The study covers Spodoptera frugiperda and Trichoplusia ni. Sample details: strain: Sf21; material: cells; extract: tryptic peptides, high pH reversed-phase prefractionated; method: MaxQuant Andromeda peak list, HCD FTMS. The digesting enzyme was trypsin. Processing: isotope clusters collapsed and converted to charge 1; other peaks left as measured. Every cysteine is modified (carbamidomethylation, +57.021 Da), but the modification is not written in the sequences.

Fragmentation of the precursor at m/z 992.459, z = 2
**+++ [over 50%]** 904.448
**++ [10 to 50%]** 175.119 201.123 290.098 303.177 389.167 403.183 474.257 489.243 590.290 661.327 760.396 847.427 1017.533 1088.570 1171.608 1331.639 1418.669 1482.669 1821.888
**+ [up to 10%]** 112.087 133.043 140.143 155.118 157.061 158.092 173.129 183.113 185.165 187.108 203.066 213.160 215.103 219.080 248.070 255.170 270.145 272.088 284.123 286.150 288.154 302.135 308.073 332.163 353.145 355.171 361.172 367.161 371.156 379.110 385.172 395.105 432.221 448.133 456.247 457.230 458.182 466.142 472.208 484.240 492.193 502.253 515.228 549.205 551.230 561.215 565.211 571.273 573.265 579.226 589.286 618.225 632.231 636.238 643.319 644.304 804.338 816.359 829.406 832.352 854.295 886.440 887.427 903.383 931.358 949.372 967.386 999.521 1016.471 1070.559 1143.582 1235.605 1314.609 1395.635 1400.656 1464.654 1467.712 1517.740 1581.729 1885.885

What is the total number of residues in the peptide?
19 residues in total.

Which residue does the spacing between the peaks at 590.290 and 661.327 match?
Here the gap is 71.037, a match for alanine (A) with its residue mass of 71.037.

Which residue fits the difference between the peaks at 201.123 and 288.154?
Spacing 87.031 -> serine (S), residue mass 87.032.

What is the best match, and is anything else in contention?
LSSDVSCM(+15.99)ALGSVATGEQR
Match probability: 99%
Lower-ranked matches: nothing close

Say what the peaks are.
- Imm-R-NH3, 112.087
- Imm-C(cam), 133.043
- y1-NH3, 158.092
- a2, 173.129
- y1, 175.119
- b2-H2O, 183.113
- int(VS), 187.108
- b2, 201.123
- int(SD), 203.066
- int(DV), 215.103
- int(M(+15.99)A), 219.080
- int(SC), 248.070
- b3-H2O, 270.145
- int(SSD-H2O), 272.088
- int(SDV-H2O), 284.123
- y2-NH3, 286.150
- b3, 288.154
- int(SSD), 290.098
- int(SDV), 302.135
- y2, 303.177
- int(CM(+15.99)), 308.073
- int(M(+15.99)AL), 332.163
- int(CM(+15.99)A), 379.110
- b4-H2O, 385.172
- int(SSDV), 389.167
- int(SCM(+15.99)), 395.105
- b4, 403.183
- y3, 432.221
- int(SCM(+15.99)A), 466.142
- a5, 474.257
- b5-H2O, 484.240
- y4, 489.243
- int(CM(+15.99)AL), 492.193
- b5, 502.253
- b6-H2O, 571.273
- y5-NH3, 573.265
- b6, 589.286
- y5, 590.290
- y6-H2O, 643.319
- y6-NH3, 644.304
- y6, 661.327
- y7, 760.396
- b8-CH4SO, 832.352
- y8, 847.427
- y9-H2O, 886.440
- y9-NH3, 887.427
- b9-CH4SO, 903.383
- y9, 904.448
- b9-H2O, 949.372
- b9, 967.386
- y10-H2O, 999.521
- b10-CH4SO, 1016.471
- y10, 1017.533
- y11-H2O, 1070.559
- y11, 1088.570
- y12-CH4SO, 1171.608
- y12, 1235.605
- y13-CH4SO, 1331.639
- y13, 1395.635
- y14-CH4SO, 1418.669
- y14-H2O, 1464.654
- y14, 1482.669
- y15-CH4SO, 1517.740
- y15, 1581.729

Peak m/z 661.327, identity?
Peak m/z 661.327 -> y6: the last 6 residues (ATGEQR), charge 1+.

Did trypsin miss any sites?
None were missed.